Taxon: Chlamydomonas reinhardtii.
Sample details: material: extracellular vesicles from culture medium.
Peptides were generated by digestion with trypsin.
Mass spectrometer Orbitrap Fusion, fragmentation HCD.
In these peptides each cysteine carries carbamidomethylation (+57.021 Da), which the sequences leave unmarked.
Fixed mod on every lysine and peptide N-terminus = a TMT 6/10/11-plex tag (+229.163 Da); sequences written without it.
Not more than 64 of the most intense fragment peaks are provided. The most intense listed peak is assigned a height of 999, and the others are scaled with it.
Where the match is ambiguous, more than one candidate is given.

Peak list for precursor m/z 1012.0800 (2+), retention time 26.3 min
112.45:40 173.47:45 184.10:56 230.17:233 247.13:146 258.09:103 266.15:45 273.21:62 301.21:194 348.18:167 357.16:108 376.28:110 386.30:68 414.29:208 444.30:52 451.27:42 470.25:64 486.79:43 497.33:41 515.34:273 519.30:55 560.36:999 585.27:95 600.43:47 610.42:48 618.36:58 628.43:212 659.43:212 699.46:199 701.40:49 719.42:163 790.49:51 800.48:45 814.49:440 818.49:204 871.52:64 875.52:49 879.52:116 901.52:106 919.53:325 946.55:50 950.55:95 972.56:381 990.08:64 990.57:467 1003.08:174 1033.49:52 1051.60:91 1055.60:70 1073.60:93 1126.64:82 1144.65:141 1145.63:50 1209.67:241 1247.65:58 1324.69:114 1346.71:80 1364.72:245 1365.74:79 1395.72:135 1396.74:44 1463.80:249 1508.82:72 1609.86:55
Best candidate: unidentified
Neutral mass: 2022.145 Da